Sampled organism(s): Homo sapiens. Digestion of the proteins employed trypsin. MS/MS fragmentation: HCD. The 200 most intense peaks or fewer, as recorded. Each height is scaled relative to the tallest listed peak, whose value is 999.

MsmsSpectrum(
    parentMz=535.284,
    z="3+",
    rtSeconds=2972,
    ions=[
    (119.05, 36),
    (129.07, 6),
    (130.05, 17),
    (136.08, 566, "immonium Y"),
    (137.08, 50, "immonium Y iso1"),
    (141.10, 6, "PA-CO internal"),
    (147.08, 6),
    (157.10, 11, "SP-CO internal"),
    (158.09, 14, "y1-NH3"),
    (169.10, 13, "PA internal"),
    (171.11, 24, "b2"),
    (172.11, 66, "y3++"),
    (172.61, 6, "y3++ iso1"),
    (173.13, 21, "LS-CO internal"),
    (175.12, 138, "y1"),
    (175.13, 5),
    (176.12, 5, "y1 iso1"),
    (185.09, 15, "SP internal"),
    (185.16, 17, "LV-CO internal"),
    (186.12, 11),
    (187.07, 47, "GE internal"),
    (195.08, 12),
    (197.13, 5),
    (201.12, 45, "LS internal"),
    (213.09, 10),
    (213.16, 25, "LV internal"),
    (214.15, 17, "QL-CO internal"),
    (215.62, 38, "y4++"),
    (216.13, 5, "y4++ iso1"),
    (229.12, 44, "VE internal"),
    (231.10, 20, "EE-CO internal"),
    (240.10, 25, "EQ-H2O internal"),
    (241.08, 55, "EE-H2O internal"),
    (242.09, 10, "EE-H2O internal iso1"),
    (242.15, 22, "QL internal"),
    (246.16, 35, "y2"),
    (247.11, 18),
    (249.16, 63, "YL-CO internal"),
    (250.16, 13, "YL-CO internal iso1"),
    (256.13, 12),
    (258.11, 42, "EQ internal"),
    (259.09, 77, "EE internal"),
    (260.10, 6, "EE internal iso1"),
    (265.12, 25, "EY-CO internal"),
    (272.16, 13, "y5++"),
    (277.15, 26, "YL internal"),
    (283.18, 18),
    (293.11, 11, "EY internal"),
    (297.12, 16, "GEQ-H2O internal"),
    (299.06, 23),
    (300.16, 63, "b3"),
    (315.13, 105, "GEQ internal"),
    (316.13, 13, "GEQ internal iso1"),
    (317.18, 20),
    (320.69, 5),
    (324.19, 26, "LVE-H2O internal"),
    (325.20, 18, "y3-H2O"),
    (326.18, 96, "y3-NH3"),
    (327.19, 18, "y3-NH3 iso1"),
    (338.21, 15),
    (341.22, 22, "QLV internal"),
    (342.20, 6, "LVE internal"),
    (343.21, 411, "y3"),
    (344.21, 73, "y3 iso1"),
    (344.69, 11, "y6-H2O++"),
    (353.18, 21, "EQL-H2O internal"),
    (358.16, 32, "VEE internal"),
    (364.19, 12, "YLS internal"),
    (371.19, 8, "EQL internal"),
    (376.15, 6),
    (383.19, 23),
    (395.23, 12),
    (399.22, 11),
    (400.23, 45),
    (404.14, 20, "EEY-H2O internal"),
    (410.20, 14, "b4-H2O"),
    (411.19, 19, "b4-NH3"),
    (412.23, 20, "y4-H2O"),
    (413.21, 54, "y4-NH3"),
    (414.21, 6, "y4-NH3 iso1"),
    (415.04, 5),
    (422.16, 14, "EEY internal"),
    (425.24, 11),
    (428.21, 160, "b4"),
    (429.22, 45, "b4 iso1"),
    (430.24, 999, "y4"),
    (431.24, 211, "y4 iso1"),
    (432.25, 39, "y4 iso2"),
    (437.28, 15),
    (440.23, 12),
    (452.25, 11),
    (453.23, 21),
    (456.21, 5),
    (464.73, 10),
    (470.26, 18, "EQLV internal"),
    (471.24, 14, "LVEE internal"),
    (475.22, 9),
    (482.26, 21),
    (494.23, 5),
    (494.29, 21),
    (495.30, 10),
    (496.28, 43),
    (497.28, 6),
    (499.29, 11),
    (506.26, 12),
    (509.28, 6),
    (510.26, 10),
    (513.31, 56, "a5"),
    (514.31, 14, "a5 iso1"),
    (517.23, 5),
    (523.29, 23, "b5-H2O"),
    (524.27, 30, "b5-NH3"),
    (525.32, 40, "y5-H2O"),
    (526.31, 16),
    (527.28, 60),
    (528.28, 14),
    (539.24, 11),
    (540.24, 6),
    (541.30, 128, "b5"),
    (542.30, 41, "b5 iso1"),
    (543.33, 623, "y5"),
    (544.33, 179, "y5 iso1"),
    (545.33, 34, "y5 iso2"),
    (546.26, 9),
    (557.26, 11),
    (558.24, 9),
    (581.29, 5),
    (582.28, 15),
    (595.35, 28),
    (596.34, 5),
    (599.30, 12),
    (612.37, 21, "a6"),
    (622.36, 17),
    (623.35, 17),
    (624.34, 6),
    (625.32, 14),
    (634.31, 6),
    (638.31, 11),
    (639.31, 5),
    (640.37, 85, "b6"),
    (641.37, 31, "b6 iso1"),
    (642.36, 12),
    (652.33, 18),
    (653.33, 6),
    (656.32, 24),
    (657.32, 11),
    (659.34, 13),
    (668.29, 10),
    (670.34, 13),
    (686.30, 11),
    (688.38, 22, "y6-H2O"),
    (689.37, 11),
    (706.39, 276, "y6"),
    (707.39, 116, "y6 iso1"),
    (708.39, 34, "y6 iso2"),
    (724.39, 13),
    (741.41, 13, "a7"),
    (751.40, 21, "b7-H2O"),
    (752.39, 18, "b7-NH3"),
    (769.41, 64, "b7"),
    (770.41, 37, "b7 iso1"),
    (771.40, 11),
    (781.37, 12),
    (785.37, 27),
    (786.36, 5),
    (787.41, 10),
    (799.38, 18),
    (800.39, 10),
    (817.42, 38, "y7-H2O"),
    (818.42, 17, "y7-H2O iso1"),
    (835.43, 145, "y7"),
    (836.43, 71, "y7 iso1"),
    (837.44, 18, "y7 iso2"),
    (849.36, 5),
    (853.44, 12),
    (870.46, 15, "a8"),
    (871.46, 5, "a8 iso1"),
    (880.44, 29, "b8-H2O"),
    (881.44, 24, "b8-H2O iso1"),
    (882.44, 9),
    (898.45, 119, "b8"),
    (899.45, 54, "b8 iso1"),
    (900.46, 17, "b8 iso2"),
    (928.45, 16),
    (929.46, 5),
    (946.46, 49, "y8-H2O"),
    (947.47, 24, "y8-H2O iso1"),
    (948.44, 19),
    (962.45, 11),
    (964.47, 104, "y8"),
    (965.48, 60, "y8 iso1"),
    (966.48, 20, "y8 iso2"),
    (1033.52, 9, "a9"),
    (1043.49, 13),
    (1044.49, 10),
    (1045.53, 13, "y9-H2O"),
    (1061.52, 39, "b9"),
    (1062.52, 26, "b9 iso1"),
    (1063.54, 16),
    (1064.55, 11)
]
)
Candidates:
- LGEQLVEEYLSPAR: 0.99
Modified residues: none; Calculated monoisotopic mass: 1602.8253 Da; Cleavages seen: 12 of 13; Protein: Leucine-rich repeat-containing protein 56 (LRRC56, Q8IYG6); Residues: 45-58; Protein's organism: Homo sapiens; Observed mass: 1602.830 Da; Residues the ladder does not order: L1-G2